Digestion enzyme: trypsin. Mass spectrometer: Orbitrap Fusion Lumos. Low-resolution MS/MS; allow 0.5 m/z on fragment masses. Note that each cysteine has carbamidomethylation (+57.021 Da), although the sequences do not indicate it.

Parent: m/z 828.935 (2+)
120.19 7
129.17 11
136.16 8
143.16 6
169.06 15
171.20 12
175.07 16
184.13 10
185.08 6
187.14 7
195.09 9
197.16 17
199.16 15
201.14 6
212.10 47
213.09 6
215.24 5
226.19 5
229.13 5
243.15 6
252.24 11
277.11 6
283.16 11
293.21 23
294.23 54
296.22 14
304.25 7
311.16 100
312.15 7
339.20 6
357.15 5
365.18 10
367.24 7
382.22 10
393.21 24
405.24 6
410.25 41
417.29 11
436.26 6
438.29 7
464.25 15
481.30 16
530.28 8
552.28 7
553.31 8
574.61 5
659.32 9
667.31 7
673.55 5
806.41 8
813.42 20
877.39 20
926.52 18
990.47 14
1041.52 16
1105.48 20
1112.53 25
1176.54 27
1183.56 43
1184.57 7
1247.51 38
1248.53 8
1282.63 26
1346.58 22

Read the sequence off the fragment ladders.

Precursor neutral mass is 1655.855 Da (m/z 828.935, charge state 2+).

y ladder, read from the C-terminal end, beginning with water plus a proton (19.018):
y1 175.07: +156.05 = R
y2 304.25: +129.18 = E
y3 417.29: +113.04 = L/I
y4 530.28: +112.99 = L/I
y5 659.32: +129.04 = E
y6 806.41: +147.09 = tentatively F, or M(+15.99)
y7 877.39: +70.98 = A
y8 990.47: +113.08 = L/I
y9 1105.48: +115.01 = D
y10 1176.54: +71.06 = A
y11 1247.51: +70.97 = A
y12 1346.58: +99.07 = V
What remains between the final y ion and the whole peptide (MH+)? 310.28 = maybe F + Y, or M(+15.99) + Y; order not shown

b ions read from the N-terminal end; the starting point is a proton (1.007):
b2 212.10: +211.09 = maybe N + P; order not shown
b3 311.16: +99.06 = V
b4 410.25: +99.09 = V
b5 481.30: +71.05 = A
b6 552.28: +70.98 = A
b7 667.31: +115.03 = D

Result: [211.09 Da]VVAADLA[147.09 Da]ELLER, incomplete where a mass is shown. Each L may be isoleucine.

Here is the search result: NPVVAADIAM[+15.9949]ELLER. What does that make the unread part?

211.09 Da is NP, whose residues add up to 211.096.
147.09 Da is M[+15.9949], whose residues add up to 147.035.
The whole peptide comes to 1655.855 Da, against 1655.855 measured.

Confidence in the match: 0.99
Fragment ions: 175.07 y1, 184.13 a2, 195.09 b2-NH3, 212.10 b2, 283.16 a3, 293.21 b3-H2O, 294.23 b3-NH3, 304.25 y2, 311.16 b3, 382.22 a4, 393.21 b4-NH3, 410.25 b4, 417.29 y3, 464.25 b5-NH3, 481.30 b5, 530.28 y4, 552.28 b6, 553.31 y9 2+, 659.32 y5, 667.31 b7, 806.41 y6, 877.39 y7, 990.47 y8, 1105.48 y9, 1176.54 y10, 1247.51 y11, 1248.53 y11 isotope, 1346.58 y12